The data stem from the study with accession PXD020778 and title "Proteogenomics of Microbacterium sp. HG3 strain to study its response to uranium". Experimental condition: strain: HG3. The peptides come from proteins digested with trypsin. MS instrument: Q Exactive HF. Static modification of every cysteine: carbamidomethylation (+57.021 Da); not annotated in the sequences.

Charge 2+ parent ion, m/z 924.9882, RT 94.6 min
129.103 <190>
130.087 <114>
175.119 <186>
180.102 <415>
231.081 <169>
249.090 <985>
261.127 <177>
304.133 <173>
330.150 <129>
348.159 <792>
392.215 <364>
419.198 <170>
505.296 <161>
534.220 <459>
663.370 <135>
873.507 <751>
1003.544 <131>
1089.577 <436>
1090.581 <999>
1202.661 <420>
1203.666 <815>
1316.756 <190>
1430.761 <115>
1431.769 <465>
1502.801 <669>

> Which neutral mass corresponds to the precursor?
1847.962 Da; that is (m/z − 1.00728) times 2.

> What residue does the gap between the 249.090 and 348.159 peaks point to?
With a residue mass of 99.068, valine (V) matches the gap of 99.069.

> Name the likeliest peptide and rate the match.
M[Oxidation]TVADIISEPLSAIGTSK - 99%

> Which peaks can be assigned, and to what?
* 392.215 = y4
* 505.296 = y5
* 663.370 = y7
* 873.507 = y9
* 1089.577 = y11
* 1202.661 = y12
* 1430.761 = y14
* 249.090 = b2
* 348.159 = b3
* 419.198 = b4
* 534.220 = b5
* 129.103 = y1-H2O
* 130.087 = y1-NH3
* 231.081 = b2-H2O
* 330.150 = b3-H2O